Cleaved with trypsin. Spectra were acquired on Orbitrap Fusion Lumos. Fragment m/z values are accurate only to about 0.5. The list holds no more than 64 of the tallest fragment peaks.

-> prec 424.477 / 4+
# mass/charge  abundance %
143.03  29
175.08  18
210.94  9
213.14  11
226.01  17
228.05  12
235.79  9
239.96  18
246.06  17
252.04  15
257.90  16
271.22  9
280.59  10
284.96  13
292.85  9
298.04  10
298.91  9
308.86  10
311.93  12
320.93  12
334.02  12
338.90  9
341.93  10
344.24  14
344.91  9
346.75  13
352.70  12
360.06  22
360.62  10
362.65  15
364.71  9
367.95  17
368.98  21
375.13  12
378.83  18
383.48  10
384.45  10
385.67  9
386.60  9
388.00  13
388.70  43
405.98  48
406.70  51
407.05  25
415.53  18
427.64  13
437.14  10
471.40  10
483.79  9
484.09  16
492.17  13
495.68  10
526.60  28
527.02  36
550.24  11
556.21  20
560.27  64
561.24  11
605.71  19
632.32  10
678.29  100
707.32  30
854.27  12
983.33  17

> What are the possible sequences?
VQEQVKEFFGKEAR [firm]

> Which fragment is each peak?
y1: 175.08
b2: 228.05
y2: 246.06
y5++: 280.59
y3: 375.13
y7++: 427.64
y8++: 492.17
y9++ or a5: 556.21
y5: 560.27
y5 13C: 561.24
y10++: 605.71
y6: 707.32

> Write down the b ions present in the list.
b2.

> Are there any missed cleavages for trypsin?
Total missed: 2 (after K6 and K11).

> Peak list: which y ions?
y1, y2, y3, y5, y6, y7, y8 and y10.

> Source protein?
Chaperone protein DnaK (dnaK, Q0K757), residues 350 to 363.